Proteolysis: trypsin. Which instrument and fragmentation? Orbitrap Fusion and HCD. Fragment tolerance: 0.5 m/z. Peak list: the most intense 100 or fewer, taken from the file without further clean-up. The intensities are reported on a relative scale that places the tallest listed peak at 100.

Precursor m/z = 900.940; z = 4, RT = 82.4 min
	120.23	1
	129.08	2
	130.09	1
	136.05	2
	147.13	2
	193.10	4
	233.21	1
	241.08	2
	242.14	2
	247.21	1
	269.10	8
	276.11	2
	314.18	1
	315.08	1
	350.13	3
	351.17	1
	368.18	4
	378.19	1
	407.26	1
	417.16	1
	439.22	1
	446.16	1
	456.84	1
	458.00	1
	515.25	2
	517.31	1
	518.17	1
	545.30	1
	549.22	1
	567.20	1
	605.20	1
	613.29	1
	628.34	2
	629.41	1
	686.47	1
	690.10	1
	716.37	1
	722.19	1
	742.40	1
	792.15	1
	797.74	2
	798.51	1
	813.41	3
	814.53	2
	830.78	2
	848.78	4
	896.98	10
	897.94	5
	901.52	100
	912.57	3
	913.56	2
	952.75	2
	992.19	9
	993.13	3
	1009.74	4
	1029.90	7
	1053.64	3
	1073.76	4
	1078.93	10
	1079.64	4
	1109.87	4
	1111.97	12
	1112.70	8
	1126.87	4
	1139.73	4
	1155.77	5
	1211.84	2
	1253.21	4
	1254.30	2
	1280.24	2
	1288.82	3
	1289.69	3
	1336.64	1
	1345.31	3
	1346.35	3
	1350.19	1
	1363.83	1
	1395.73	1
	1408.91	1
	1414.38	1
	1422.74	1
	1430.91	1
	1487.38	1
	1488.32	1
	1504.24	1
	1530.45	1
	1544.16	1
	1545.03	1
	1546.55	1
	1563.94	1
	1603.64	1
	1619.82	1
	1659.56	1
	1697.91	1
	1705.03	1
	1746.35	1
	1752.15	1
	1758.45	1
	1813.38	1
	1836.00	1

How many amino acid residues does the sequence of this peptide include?
30 residues in total.

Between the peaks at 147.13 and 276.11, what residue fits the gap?
Gap: 128.98 | Match: glutamate (E) | Residue mass: 129.04

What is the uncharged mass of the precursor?
3599.731 Da, found by subtracting 1.00728 from the m/z and multiplying the difference by 4.

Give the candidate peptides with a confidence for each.
HMVFLGGAVLADIMKDKDNFWMTRQEYQEK [firm]

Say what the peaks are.
120.23 F immonium | 129.08 y_1-H2O | 136.05 Y immonium | 147.13 y_1 | 241.08 a_2 | 269.10 b_2 | 276.11 y_2 | 350.13 b_3-H2O | 351.17 b_3-H2O isotope | 368.18 b_3 | 407.26 b_8++ | 456.84 b_9++ | 515.25 b_4 | 549.22 y_4-H2O | 567.20 y_4 | 628.34 b_5 | 716.37 y_16+++ | 742.40 b_7 | 813.41 b_8 | 912.57 b_9 | 913.56 b_9 isotope | 992.19 y_25+++ | 1009.74 y_15++ | 1029.90 y_26+++ | 1073.76 y_16++ | 1078.93 y_27+++ | 1111.97 y_28+++ | 1211.84 b_12 | 1253.21 y_19++ | 1288.82 y_20++ | 1345.31 y_21++ | 1487.38 y_25++